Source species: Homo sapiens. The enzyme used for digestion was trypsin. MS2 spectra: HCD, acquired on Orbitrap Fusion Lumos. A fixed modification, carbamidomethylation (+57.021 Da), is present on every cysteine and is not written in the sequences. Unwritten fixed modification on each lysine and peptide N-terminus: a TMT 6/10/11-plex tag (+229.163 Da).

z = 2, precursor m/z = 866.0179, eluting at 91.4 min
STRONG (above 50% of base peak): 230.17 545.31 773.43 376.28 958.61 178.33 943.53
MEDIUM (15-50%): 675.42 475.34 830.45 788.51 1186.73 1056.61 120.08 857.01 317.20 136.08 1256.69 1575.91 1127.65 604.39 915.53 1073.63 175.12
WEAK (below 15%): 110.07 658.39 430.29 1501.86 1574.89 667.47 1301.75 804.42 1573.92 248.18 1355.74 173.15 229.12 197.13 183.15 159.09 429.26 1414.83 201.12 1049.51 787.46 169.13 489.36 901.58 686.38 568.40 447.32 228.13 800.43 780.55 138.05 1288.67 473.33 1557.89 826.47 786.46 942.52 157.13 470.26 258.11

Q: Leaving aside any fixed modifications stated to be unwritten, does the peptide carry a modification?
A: No modification to report.

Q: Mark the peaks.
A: 376.28 -> y1 | 475.34 -> y2 | 604.39 -> y3 | 675.42 -> y4 | 788.51 -> y5 | 901.58 -> y6 | 958.61 -> y7 | 1073.63 -> y8 | 1186.73 -> y9 | 1301.75 -> y10 | 1414.83 -> y11 | 317.20 -> b1 | 430.29 -> b2 | 545.31 -> b3 | 658.39 -> b4 | 773.43 -> b5 | 830.45 -> b6 | 943.53 -> b7 | 1056.61 -> b8 | 1127.65 -> b9 | 1256.69 -> b10 | 915.53 -> a7 | 857.01 -> prec-H2O++ | 201.12 -> int. LD-CO | 229.12 -> int. LD | 230.17 -> tag ion

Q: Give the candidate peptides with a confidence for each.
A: {"SLDLDGIIAEVK": "firm"}

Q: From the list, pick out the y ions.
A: y1, y2, y3, y4, y5, y6, y7, y8, y9, y10 and y11.

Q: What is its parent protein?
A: Keratin, type II cytoskeletal 7 (KRT7, P08729), residues 254 to 265.

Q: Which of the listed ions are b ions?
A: b1, b2, b3, b4, b5, b6, b7, b8, b9 and b10.

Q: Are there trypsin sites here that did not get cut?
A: Zero.